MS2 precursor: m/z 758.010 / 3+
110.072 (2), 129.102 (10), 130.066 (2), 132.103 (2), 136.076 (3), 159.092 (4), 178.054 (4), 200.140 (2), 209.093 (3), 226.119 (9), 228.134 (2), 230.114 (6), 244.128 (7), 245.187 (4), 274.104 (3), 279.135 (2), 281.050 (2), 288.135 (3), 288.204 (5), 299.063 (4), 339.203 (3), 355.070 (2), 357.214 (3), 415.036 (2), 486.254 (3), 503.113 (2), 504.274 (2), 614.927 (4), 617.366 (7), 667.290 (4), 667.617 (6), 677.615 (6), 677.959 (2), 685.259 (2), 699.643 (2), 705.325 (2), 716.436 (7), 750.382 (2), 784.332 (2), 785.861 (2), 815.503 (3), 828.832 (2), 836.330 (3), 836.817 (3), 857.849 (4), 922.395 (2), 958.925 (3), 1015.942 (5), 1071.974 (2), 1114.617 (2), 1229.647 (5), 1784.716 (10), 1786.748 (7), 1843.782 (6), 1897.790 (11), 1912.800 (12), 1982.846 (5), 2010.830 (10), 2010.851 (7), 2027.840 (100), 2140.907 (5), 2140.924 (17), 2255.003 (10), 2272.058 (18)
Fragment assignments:
* 132.103 = y(1)+ +L
* 245.187 = y(2)+ +L
* 785.861 = y(13)++
* 1786.748 = y(15)+ +SE
* 244.128 = b(2)+ +DK
* 357.214 = b(3)+ +L
* 486.254 = b(4)+ +E
* 857.849 = b(14)++
* 2027.840 = b(17)+ +QAN
* 2140.924 = b(18)+ +L
* 1897.790 = y(16)-H2O+
* 2010.851 = y(17)-H2O+
* 226.119 = b(2)-H2O+
* 339.203 = b(3)-H2O+
* 2010.830 = b(17)-NH3+
* 200.140 = internal-NL-CO
* 228.134 = internal-NL
* 110.072 = immonium H
* 136.076 = immonium Y
Assignment: DKLESEMEDAYHEHQANLL [moderate, 80%]
Measured neutral mass: 2271.008 Da

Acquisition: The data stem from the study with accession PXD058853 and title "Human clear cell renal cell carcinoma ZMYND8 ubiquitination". The sample originates from Homo sapiens. Experimental condition: strain: HEK293T; material: cell lysate immunoprecipitate; genotype: overexpression of tagged ZMYND8, ubiquitin and SPOP. Protein digestion was performed with trypsin. Analysis was carried out on LTQ Orbitrap Elite. Fragment m/z values are singly charged equivalents where a charge could be assigned, and as recorded otherwise.